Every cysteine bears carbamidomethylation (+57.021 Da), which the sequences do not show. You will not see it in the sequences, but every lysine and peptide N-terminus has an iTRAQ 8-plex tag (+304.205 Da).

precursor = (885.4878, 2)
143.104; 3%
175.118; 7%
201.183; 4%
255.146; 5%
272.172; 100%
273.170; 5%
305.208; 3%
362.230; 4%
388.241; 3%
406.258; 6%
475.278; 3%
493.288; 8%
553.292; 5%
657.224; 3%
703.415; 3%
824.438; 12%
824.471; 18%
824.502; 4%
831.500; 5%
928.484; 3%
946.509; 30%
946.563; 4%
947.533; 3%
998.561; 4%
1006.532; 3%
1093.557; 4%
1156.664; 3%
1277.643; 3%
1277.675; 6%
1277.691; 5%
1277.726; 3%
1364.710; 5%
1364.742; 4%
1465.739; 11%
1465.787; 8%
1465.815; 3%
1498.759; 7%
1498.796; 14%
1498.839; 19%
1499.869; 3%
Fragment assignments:
175.118  y1 +R
272.172  y2 +P
824.471  y7
1277.691  y11
1364.710  y12 +S
406.258  b1 +T
493.288  b2 +S
831.500  b5 +PIQ
946.509  b6 +D
1156.664  b8 +PL
1498.796  b11 +QVD
255.146  y2-NH3
475.278  b2-H2O
553.292  internal-PLQVD
Peptide candidates:
- TSPIQDPLQVDPR - confident, 99%
Intensity explained: 62%; Bond coverage: 7 of 12; Source protein: Nascent polypeptide-associated complex subunit alpha, muscle-specific form-like (NUP214, A0ABI7X7G9); Position in protein: 236-248; Organism: Felis catus; Neutral mass: 1768.961 Da

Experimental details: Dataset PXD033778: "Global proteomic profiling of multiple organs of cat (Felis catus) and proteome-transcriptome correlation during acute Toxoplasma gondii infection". The sample was obtained from Felis catus. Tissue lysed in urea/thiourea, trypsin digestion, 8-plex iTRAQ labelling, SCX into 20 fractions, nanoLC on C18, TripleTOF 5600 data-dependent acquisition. Experimental condition: time: 7 days post-infection. Enzymatic digestion was performed using trypsin. The mass spectrometer was TripleTOF 5600.